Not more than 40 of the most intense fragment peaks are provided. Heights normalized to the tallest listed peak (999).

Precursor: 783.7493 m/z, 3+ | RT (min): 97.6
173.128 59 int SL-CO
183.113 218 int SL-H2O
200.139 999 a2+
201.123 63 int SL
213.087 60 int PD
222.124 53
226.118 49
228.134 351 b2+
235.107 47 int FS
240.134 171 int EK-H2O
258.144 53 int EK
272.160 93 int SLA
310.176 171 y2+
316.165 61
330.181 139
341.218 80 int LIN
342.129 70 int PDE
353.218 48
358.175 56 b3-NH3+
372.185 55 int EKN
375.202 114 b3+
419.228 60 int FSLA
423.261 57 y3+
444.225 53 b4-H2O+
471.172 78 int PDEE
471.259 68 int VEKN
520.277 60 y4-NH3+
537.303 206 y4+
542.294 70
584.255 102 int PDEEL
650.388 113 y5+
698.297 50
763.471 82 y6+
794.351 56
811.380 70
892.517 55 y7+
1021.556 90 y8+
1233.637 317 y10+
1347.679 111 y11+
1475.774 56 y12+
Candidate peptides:
- NIFSLAVEKNPDEELINLYK (0.99)
Monoisotopic mass: 2348.2264 Da | Bonds covered: 12 of 19 | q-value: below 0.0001 | Source protein: Type 2 lantibiotic biosynthesis LanM family protein (lanM, A0A0B6B0E3) | Neutral mass: 2348.226 Da

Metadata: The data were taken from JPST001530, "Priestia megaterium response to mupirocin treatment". The biological source of the sample is Priestia megaterium NBRC 15308 = ATCC 14581. Sample details: strain: NBRC 15308 (ATCC 14581). Peptides were produced with trypsin as the protease. Analysis was carried out on Q Exactive.